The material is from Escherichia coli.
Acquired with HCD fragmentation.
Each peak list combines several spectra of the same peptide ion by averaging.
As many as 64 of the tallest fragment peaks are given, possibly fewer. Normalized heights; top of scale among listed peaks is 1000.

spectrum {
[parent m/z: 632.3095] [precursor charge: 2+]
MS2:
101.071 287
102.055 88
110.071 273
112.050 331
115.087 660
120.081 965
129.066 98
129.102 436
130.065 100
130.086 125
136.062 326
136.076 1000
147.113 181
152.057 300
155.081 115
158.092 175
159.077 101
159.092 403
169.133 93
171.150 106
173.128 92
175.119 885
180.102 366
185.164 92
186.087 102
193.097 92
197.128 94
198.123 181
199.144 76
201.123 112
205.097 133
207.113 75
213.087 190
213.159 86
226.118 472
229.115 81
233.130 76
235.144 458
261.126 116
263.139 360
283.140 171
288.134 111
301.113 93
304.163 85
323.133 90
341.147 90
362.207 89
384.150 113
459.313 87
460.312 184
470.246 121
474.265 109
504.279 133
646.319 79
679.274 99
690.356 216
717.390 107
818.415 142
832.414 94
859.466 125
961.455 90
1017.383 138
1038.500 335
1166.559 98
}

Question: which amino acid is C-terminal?
Arginine (R).

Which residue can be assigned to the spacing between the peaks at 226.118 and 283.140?
The observed gap, 57.022, agrees with the residue mass of glycine (G), 57.021.

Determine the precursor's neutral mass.
M = (m/z − 1.00728) × 2 = 1262.604 Da.

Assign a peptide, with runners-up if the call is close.
PQGYQWTVER
Estimated confidence: high

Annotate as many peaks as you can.
- 101.071: imm Q
- 102.055: imm E
- 136.076: imm Y
- 158.092: y_1-NH3
- 159.092: imm W
- 175.119: y_1
- 198.123: a_2
- 226.118: b_2
- 283.140: b_3
- 304.163: y_2
- 504.279: y_4
- 690.356: y_5
- 818.415: y_6
- 1038.500: y_8
- 1166.559: y_9

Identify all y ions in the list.
y1, y2, y4, y5, y6, y8 and y9.

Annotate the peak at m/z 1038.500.
The peak at m/z 1038.500 is y_8: the last 8 residues (GYQWTVER), charge 1+.